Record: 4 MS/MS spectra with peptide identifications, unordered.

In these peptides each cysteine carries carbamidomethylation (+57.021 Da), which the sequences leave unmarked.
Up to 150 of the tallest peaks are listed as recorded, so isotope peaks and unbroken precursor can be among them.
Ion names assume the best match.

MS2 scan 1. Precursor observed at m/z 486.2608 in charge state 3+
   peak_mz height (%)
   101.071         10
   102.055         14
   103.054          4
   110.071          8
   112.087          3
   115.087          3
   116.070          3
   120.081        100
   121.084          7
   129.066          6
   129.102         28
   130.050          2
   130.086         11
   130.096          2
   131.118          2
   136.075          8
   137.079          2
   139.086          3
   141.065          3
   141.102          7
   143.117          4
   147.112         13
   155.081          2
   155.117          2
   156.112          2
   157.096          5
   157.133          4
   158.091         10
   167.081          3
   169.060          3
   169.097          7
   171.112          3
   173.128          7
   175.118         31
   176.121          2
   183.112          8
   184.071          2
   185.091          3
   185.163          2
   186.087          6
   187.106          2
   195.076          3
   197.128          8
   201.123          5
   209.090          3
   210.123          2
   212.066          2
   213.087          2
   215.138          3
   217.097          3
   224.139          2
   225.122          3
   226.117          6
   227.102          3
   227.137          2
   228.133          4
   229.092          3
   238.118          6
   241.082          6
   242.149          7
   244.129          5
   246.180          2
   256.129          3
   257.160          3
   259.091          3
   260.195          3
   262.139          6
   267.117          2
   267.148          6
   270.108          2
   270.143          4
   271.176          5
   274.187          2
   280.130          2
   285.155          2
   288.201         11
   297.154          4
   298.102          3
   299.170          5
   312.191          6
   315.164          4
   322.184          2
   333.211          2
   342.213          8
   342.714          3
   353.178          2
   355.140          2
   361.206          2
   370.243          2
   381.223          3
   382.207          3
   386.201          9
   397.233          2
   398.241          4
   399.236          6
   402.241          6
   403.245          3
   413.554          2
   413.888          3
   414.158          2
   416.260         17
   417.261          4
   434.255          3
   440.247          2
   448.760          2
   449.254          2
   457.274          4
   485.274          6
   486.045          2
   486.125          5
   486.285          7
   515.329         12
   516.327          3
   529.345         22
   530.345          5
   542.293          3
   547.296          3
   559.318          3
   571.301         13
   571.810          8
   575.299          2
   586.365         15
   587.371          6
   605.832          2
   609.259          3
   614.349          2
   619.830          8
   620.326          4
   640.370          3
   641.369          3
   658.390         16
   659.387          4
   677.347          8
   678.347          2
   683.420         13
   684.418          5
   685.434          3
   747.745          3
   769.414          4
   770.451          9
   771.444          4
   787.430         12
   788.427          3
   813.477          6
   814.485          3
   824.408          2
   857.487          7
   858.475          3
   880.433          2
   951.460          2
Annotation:
175.118: y1
288.201: y2
416.260: y3
529.345: y4
658.390: y5
787.430: y6
571.810: y10^2+
244.129: b2
315.164: b3
386.201: b4
542.293: b6
158.091: y1-NH3
271.176: y2-NH3
399.236: y3-NH3
640.370: y5-H2O
769.414: y6-H2O
226.117: b2-H2O
227.102: b2-NH3
297.154: b3-H2O
185.091: b4-NH3^2+
228.133: internal AVG
242.149: internal AAV
285.155: internal VGQ
299.170: internal AAVG
370.243: internal KAAV
101.071: imm(Q)
102.055: imm(E)
112.087: imm(R-NH3)
176.121: y1 M+1
417.261: y3 M+1
530.345: y4 M+1
641.369: y5-H2O M+1
788.427: y6 M+1
ID: DKAAVGQEEIQLR - 0.90

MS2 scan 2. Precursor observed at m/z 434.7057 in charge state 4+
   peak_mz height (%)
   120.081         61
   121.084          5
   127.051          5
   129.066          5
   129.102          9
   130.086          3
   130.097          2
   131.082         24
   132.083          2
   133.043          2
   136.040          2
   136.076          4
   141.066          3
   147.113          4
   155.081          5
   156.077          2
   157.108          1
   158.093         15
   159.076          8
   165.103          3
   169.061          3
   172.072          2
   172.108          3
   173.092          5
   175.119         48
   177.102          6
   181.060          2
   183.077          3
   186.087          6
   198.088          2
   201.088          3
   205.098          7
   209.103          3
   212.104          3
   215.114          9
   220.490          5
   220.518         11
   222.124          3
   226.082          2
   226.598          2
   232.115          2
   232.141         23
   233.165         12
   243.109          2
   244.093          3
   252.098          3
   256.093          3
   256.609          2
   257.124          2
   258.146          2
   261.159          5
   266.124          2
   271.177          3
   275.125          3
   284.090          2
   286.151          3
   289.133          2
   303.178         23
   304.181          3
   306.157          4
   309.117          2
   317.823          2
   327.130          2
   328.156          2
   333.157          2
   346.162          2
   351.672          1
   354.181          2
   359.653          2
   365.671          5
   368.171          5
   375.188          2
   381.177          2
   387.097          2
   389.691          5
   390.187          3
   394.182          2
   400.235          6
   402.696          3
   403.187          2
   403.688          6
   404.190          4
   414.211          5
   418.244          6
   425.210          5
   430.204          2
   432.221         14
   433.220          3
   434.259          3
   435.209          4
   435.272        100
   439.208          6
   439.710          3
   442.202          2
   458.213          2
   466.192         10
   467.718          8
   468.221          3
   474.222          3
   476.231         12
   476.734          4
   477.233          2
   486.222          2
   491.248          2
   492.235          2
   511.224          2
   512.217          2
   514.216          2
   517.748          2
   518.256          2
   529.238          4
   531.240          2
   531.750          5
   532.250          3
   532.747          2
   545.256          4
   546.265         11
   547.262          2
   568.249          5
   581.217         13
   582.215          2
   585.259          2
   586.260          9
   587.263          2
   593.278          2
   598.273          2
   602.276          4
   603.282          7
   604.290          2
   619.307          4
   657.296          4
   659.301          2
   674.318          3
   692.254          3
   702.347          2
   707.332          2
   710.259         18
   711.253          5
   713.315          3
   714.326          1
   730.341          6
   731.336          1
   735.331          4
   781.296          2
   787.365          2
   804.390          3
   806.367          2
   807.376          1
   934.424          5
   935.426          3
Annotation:
175.119: y1
232.141: y2
303.178: y3
432.221: y4
546.265: y5
603.282: y6
674.318: y7
430.204: y9^2+
205.098: b2
333.157: b3
598.273: b6
735.331: b7
368.171: b7^2+
806.367: b8
403.688: b8^2+
439.208: b9^2+
934.424: b10
467.718: b10^2+
531.750: b11^2+
157.108: y1-H2O
158.093: y1-NH3
215.114: y2-NH3
286.151: y3-NH3
414.211: y4-H2O
529.238: y5-NH3
586.260: y6-NH3
657.296: y7-NH3
492.235: y11-H2O^2+
359.653: b7-NH3^2+
177.102: a2
129.066: internal GA
172.072: internal GN
173.092: internal EA-CO
183.077: internal EA-H2O
186.087: internal GQ
201.088: internal EA
209.103: internal AH
226.082: internal NE-H2O
243.109: internal GQG
244.093: internal NE
257.124: internal QGA
266.124: internal GAH
275.125: internal HH
346.162: internal AHH
394.182: internal QGAH
403.187: internal GAHH
120.081: imm(F)
121.084: imm(F) M+1
304.181: y3 M+1
404.190: b8^2+ M+1
433.220: y4 M+1
439.710: b9^2+ M+1
468.221: b10^2+ M+1
532.250: b11^2+ M+1
532.747: b11^2+ M+2
587.263: y6-NH3 M+1
604.290: y6 M+1
807.376: b8 M+1
935.426: b10 M+1
ID: FGQGAHHAAGQAGNEAGR - 0.99

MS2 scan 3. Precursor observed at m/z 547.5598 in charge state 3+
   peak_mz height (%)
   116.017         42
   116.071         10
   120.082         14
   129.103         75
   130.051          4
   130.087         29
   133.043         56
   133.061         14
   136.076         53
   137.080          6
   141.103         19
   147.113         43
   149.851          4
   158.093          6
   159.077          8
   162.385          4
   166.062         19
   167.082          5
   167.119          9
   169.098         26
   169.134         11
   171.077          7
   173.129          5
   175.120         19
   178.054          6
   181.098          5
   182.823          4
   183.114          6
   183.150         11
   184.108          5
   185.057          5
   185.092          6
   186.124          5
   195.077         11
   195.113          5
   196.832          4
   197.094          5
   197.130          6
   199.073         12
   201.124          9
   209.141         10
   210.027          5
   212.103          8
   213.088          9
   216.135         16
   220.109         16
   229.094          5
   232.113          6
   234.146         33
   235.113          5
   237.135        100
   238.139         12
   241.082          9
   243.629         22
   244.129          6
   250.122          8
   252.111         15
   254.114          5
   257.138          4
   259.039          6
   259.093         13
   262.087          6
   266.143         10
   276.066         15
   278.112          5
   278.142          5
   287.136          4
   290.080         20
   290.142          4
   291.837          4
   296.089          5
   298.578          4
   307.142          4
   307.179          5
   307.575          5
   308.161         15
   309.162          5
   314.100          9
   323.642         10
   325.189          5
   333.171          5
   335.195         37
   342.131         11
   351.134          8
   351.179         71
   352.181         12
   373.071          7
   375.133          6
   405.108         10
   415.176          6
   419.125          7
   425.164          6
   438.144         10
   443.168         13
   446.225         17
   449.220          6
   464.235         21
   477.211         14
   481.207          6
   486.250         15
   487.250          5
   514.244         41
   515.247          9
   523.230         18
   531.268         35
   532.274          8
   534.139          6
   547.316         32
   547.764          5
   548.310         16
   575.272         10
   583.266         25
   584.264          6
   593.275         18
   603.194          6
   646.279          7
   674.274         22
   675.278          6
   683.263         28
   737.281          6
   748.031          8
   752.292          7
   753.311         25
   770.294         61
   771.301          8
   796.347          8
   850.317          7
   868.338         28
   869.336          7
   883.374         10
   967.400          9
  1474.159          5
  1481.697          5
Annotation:
147.113: y1
234.146: y2
335.195: y3
464.235: y4
593.275: y5
753.311: y6
868.338: y7
967.400: y8
237.135: b2
351.179: b3
514.244: b4
674.274: b5
129.103: y1-H2O
130.087: y1-NH3
216.135: y2-H2O
446.225: y4-H2O
575.272: y5-H2O
333.171: b3-H2O
209.141: a2
486.250: a4
646.279: a5
375.133: internal CVD
405.108: internal DCE
415.176: internal HNY
419.125: internal CEE
438.144: internal NYC
133.043: imm(C(cam))
136.076: imm(Y)
137.080: imm(Y) M+1
238.139: b2 M+1
352.181: b3 M+1
487.250: a4 M+1
515.247: b4 M+1
675.278: b5 M+1
869.336: y7 M+1
ID: VHNYCVDCEETSK - 0.99

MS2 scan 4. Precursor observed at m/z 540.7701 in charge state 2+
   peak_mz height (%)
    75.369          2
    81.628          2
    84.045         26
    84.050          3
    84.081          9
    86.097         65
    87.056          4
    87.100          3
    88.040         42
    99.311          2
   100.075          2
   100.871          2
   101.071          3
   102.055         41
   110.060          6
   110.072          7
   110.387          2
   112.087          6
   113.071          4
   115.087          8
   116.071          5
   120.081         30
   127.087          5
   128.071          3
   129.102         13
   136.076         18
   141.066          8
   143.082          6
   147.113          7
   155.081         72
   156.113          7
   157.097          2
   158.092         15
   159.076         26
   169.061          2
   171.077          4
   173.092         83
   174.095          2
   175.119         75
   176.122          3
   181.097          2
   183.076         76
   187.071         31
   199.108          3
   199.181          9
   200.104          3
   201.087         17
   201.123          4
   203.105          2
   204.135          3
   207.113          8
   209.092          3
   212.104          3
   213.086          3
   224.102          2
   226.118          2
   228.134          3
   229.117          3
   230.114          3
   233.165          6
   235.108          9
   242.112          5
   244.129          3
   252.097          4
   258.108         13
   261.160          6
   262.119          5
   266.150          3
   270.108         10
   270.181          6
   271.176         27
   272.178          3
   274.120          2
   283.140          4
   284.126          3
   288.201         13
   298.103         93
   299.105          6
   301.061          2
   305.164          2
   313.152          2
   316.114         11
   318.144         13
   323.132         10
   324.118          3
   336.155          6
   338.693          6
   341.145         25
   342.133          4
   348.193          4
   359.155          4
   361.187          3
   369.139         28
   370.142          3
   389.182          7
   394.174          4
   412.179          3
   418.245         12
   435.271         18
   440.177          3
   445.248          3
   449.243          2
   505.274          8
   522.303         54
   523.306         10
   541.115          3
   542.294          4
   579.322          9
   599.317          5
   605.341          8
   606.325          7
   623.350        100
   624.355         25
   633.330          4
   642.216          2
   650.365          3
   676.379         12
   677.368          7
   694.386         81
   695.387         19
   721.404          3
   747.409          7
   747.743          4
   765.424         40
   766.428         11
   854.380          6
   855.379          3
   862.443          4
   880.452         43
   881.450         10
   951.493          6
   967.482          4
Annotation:
175.119: y1
288.201: y2
435.271: y3
522.303: y4
623.350: y5
694.386: y6
765.424: y7
880.452: y8
951.493: y9
201.087: b2
316.114: b3
158.092: y1-NH3
271.176: y2-NH3
418.245: y3-NH3
505.274: y4-NH3
605.341: y5-H2O
606.325: y5-NH3
676.379: y6-H2O
338.693: y6-H2O^2+
747.409: y7-H2O
862.443: y8-H2O
183.076: b2-H2O
298.103: b3-H2O
369.139: b4-H2O
440.177: b5-H2O
102.055: a1
173.092: a2
115.087: internal AA-CO
143.082: internal AA
159.076: internal AD-CO
187.071: internal AD
207.113: internal SF-CO
226.118: internal AAT-H2O
233.165: internal FL-CO
235.108: internal SF
244.129: internal AAT
258.108: internal ADA
261.160: internal FL
318.144: internal TSF-H2O
336.155: internal TSF
348.193: internal SFL
359.155: internal DAAT
84.045: imm(E-H2O)
86.097: imm(L/I)
88.040: imm(D)
112.087: imm(R-NH3)
120.081: imm(F)
87.100: imm(L/I) M+1
174.095: a2 M+1
176.122: y1 M+1
272.178: y2-NH3 M+1
299.105: b3-H2O M+1
370.142: b4-H2O M+1
523.306: y4 M+1
624.355: y5 M+1
695.387: y6 M+1
766.428: y7 M+1
881.450: y8 M+1
ID: EADAATSFLR - 0.99

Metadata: Digestion enzyme: trypsin. Spectra from Q Exactive HF, fragmentation method HCD.